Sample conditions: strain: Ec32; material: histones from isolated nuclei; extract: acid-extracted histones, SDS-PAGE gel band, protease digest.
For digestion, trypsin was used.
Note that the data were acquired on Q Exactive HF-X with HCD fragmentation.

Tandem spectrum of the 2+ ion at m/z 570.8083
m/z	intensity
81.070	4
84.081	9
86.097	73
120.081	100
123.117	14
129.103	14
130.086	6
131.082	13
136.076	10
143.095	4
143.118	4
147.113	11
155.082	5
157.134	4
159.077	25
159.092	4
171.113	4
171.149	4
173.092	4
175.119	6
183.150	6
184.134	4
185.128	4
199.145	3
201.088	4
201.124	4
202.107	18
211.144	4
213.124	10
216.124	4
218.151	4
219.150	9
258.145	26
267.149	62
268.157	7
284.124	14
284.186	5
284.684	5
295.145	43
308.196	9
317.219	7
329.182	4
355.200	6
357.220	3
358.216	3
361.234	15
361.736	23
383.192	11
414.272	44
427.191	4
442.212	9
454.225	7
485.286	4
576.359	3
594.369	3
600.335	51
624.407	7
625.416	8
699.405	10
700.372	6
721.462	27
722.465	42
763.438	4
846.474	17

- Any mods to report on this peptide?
  None.

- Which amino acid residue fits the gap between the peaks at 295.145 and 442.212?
  Measured gap 147.067 versus residue mass 147.068: a match to phenylalanine (F).

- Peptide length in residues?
  It has 10 residues.

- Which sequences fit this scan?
  FFFVPADVAK - firm, 99%

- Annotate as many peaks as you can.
  120.081 -> imm(F), 267.149 -> a2, 600.335 -> y6, 295.145 -> b2, 846.474 -> y8, 129.103 -> y1-H2O, 284.124 -> internal PAD, 147.113 -> y1, 383.192 -> internal VPAD, 699.405 -> y7, 84.081 -> imm(K-NH3), 442.212 -> b3, 317.219 -> y3, 130.086 -> y1-NH3, 201.124 -> y2-NH3, 218.151 -> y2
Probably mixed in: SAVVATGGSAALPPIPGLK (3+), giving 159.077 -> b2, 258.145 -> b3, 414.272 -> y4, 624.407 -> y6, 721.462 -> y7